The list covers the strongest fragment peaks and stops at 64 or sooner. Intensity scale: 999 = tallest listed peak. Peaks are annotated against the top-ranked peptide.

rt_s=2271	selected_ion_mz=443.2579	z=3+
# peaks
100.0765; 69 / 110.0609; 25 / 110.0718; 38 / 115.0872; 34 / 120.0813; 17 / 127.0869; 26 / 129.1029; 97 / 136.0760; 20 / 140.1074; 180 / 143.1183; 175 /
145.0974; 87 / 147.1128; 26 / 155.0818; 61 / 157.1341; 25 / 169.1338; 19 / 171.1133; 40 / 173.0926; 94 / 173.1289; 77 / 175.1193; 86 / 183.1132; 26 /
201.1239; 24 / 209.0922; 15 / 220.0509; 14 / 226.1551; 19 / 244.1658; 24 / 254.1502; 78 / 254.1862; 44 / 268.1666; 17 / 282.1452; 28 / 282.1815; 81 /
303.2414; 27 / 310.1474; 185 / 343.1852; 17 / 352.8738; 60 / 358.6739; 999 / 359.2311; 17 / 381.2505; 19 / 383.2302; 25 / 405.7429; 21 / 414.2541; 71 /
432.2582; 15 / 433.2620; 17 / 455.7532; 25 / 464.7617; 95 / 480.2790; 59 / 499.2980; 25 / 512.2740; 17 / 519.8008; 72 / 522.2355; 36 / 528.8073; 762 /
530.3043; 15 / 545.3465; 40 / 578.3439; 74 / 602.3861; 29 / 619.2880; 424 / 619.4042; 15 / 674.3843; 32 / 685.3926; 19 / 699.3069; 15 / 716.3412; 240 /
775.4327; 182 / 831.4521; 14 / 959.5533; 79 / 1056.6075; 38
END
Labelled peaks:
  528.8073 y(8)^2+
  775.4327 y(6)
  129.1029 y(1)-H2O
  173.0926 b(2)
  145.0974 a(2)
  959.5533 y(7)
  254.1502 b(3)-H2O
  578.3439 y(9)^2+
  519.8008 y(8)-H2O^2+
  155.0818 b(2)-H2O
  352.8738 y(8)^3+
  480.2790 y(7)^2+
  545.3465 y(4)
  1056.6075 y(8)
  674.3843 y(5)
  147.1128 y(1)
  383.2302 internal PK[Propionyl]T
  244.1658 a(3)
  381.2505 internal VPK[Propionyl]
  512.2740 internal PK[Propionyl]TE
  268.1666 b(5)-H2O^2+
  432.2582 y(3)
Call: ATVPK[Propionyl]TEIREK
Probability correct: 0.90
Precursor error: +0.9 ppm; Cleavages seen: 8 of 10; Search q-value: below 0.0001; Protein match: Small ribosomal subunit protein eS24 (RPS24, P62847)

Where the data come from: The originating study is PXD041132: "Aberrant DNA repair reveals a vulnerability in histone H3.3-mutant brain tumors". The sample analysed here came from Homo sapiens. Conditions of this sample: strain: U2OS; material: cells (histone gel bands from total extract). The proteins had been digested by trypsin. Instrument: Q Exactive HF; fragmentation: HCD.